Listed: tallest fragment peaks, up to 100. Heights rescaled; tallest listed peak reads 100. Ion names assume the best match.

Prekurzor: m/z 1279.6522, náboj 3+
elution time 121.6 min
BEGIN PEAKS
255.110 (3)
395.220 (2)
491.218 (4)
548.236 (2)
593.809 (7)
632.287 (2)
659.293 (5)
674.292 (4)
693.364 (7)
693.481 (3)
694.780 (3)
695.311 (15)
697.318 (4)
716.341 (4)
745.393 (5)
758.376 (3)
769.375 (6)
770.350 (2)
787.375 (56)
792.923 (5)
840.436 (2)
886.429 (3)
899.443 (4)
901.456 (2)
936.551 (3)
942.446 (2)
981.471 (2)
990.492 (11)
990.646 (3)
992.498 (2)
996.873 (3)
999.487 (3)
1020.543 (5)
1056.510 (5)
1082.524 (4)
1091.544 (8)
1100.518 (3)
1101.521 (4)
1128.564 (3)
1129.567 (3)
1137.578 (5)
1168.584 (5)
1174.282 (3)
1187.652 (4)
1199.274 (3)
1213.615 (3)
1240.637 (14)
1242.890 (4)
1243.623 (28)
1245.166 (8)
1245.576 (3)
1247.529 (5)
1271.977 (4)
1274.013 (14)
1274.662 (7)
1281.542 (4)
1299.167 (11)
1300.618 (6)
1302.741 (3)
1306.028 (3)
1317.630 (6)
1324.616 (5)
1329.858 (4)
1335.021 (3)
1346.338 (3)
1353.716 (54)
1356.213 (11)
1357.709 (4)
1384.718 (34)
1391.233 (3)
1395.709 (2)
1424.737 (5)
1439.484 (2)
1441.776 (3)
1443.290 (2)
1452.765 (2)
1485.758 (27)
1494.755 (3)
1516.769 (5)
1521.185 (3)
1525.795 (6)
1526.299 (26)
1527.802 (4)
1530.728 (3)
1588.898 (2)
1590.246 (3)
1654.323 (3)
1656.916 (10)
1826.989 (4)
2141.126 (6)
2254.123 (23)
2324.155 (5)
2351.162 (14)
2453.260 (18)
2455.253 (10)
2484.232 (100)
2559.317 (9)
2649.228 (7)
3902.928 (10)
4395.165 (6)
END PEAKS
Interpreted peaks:
y24++	1187.65
y31++	1525.80
b8	787.38
y31-H2O++	1516.77
b8-H2O	769.38
b8-NH3	770.35
Putative IDs:
#1 ADGANVKMNSTTTTAVSASSTSSSAVSTPPLIKPVLMSK	20%
#2 AMQAAGQIPATALLPTM[Dioxidation]TPDGLAVTPTPVPVVGSQM[Oxidation]TR	15%
#3 AM[Dioxidation]QAAGQIPATALLPTMTPDGLAVTPTPVPVVGSQM[Oxidation]TR	10%
Observed mass: 3835.935 Da

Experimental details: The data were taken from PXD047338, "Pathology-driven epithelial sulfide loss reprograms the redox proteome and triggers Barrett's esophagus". The sample was sourced from Homo sapiens. The sample: material: esophageal biopsy. Protease: trypsin. Mass spectrometer: timsTOF Pro 2.